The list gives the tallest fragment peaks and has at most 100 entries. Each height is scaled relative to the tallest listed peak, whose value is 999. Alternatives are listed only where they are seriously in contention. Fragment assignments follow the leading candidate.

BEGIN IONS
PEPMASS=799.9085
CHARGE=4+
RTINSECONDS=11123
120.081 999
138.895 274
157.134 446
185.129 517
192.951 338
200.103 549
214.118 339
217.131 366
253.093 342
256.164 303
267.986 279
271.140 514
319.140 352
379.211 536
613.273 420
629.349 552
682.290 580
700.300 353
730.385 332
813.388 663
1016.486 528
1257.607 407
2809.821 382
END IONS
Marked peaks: 379.211 = y3, 629.349 = y5, 1016.486 = y8, 1257.607 = y10, 253.093 = b2, 613.273 = b5, 700.300 = b6, 813.388 = b7, 682.290 = b6-H2O, 157.134 = internal LA-CO, 185.129 = internal LA, 200.103 = internal AQ, 214.118 = internal VN, 256.164 = internal AAI, 271.140 = internal AQA, 319.140 = internal FGN, 120.081 = immonium F
Assignment: HDVNFSLAQAAIAAFGNVLQIEEEIHGFR
Certainty: 90%
Formula: C144H218N40O43 | Precursor error: -1.6 ppm | Share of listed intensity explained: 81% | Bond coverage: 8 of 28 | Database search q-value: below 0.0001 | Protein's organism: Proteus mirabilis | Order taken from the database: H1-D2, V3-F5, A8-L19, Q20-I21, I25-H26, G27-R29

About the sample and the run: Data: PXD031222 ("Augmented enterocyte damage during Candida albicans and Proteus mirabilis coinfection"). Organisms in this study: Candida albicans and Proteus mirabilis HI4320. Pellets were bead-beaten in SDS lysis buffer; supernatants were concentrated on C4 SPE. Proteins were reduced, alkylated, acetone-precipitated and digested with trypsin/LysC. Nano-LC on a 50 cm C18 column, positive ESI, Q Exactive HF data-dependent Top15 HCD, label-free. Sample conditions: strain: HI4320; medium: KBM cell culture medium; treatment: none (unconditioned medium); time: 5 h. Enzyme used for proteolysis: trypsin. Mass spectrometer used: Q Exactive HF.